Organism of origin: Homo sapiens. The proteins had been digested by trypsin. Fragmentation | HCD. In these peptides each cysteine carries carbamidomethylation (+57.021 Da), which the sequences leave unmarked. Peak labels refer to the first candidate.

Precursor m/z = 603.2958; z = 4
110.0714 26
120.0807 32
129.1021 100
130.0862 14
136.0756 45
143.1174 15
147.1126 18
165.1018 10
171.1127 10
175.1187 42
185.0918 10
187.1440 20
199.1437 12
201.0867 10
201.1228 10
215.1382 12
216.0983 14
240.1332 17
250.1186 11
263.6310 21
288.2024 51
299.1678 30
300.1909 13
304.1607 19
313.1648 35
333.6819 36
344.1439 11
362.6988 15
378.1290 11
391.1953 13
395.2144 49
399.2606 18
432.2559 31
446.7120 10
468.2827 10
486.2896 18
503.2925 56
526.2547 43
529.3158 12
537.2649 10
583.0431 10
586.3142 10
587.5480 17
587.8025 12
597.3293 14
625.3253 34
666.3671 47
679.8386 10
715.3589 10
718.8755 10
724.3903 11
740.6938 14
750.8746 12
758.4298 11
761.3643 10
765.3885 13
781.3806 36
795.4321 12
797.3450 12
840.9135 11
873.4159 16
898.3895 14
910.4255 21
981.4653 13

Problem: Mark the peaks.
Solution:
ion	m/z
y1 +R	175.1187
y2 +E	304.1607
y3 +K	432.2559
y4 +A	503.2925
y5^2+ +Y	333.6819
y6 +D	781.3806
y6^2+	391.1953
y7 +E	910.4255
y8 +A	981.4653
y19^3+	761.3643
b11^2+	679.8386
b12^2+ +A	715.3589
b13^2+ +A	750.8746
y7-H2O^2+	446.7120
Imm-Y	136.0756

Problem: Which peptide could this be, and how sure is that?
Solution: {"KSQEKPREIM(ox)DAAEDYAKER": 0.99}

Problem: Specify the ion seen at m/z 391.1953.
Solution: The annotation at m/z 391.1953 is y6^2+, which stands for the last 6 residues (DYAKER), charge 2+.

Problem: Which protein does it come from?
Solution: Aspartate--tRNA ligase, cytoplasmic (DARS1, P14868), residues 9 to 28.

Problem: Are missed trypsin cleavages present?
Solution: 3, on the C-terminal side of K1, R7 and K18.